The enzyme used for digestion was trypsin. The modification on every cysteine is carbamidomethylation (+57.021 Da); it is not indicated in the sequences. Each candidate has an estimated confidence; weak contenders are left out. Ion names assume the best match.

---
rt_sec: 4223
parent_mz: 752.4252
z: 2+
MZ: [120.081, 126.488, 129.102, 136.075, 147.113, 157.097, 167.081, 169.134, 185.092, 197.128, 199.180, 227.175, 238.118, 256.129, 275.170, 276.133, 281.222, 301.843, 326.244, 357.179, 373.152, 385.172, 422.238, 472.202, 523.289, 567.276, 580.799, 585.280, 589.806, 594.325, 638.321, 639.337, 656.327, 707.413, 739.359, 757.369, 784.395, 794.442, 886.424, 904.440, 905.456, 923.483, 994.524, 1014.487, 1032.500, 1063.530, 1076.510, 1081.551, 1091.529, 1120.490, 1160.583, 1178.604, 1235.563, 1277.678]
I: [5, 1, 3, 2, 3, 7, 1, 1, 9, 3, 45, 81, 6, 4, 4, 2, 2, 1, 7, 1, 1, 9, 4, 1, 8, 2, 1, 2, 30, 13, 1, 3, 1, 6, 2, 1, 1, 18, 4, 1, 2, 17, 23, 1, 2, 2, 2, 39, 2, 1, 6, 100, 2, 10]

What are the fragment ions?
147.113: y1
275.170: y3
422.238: y4
523.289: y5
594.325: y6
707.413: y7
794.442: y8
923.483: y9
994.524: y10
1081.551: y11
1178.604: y12
589.806: y12^2
1277.678: y13
639.337: y13^2
227.175: b2
326.244: b3
129.102: y1-18
1063.530: y11-18
1160.583: y12-18
580.799: y12-18^2
199.180: a2
157.097: int. PS-28
167.081: int. PS-18
169.134: int. VP-28
185.092: int. PS
197.128: int. VP
238.118: int. PSA-18
256.129: int. PSA
276.133: int. FGA
385.172: int. PSAE
472.202: int. PSAES
120.081: Imm-F

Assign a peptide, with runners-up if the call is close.
LIVPSAESLATFGAK
Assignment confidence: 99%

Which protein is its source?
DUF7924 domain-containing protein (SMACR_08776, A0A8S8ZJN9), residues 243 to 257.